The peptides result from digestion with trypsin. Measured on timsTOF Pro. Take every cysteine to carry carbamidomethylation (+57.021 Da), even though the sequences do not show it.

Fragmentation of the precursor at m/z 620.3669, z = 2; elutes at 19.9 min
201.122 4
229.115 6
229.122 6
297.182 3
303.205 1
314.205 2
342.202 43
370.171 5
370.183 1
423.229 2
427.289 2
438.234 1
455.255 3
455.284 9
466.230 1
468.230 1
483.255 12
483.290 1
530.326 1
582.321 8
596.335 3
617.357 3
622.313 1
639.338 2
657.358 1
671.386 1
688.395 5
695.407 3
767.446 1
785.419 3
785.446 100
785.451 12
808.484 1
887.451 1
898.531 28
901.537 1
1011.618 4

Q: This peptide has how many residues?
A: A total of 12 residues.

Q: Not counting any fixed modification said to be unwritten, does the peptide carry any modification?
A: None to report.

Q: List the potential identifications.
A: DLIIPASNIVGK (99%)

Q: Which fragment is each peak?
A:
- a_2, 201.122
- b_2, 229.115
- y_3, 303.205
- a_3, 314.205
- b_3, 342.202
- PASN internal, 370.171
- a_4, 427.289
- b_4, 455.284
- PASNI internal, 483.255
- y_5, 530.326
- PASNIV internal, 582.321
- y_6, 617.357
- y_7, 688.395
- y_8-H2O, 767.446
- y_8, 785.451
- y_9, 898.531
- y_10, 1011.618

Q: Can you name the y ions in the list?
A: y3, y5, y6, y7, y8, y9 and y10.